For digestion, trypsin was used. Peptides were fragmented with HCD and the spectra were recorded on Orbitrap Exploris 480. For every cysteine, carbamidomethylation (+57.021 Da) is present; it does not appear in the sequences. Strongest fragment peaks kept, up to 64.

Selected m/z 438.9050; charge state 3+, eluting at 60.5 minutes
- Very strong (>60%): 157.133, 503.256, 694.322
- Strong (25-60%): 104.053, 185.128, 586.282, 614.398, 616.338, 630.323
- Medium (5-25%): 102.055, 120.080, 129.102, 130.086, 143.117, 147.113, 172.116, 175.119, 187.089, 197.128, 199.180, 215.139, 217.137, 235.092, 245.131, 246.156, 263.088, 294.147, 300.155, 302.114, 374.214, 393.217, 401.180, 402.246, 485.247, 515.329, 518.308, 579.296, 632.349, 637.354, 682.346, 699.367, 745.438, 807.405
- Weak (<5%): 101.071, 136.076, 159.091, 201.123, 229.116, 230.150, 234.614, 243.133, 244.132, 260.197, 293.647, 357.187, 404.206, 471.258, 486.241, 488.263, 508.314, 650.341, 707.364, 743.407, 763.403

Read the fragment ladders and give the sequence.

The precursor has m/z 438.9050 and charge 3+, which gives a neutral mass of 1313.693 Da.

We read the y series from the C-terminus, starting from water plus a proton (19.018):
y1 175.119: +156.101 = R
y2 246.156: +71.037 = A
y3 374.214: +128.058 = Q
y4 503.256: +129.042 = E
y5 616.338: +113.082 = L/I
The last y ion falls 698.36 short of MH+, which corresponds to an open gap

The b-ion series, read from the N-terminus, with a start of 1.007 (one proton):
b2 244.132: +243.125 = a mass that would fit D + K, or R + S
b4 471.258: +227.126 = a mass that would fit A + R, or L/I + N, or Q + V
b5 586.282: +115.024 = D
b6 699.367: +113.085 = L/I

Reading, N- to C-terminus: <gap 243.125><gap 227.126>DLLEQAR (unresolved stretches are given as masses). Read L as L or I.

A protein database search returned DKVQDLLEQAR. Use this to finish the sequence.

243.125 Da is DK, whose residues add up to 243.122.
227.126 Da is VQ, whose residues add up to 227.127.
The whole peptide comes to 1313.694 Da, against 1313.693 measured.

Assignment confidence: 0.99
Marked peaks: {"y4": 503.26, "b5": 586.28, "y5": 616.34, "y3": 374.21, "y1": 175.12, "b6": 699.37, "imm. E": 102.06, "y4-H2O": 485.25, "b6-NH3": 682.35, "y2": 246.16, "b4": 471.26, "imm. Q": 101.07, "b5^2+": 293.65, "b2": 244.13, "y3-NH3": 357.19}
Probable second peptide in the scan: ALDWVM(ox)K/2 at m/z 439.72, with y1 147.11, b2 185.13, y2 294.15, b3 300.16, y3 393.22, y4 579.30, y5 694.32, y6 807.41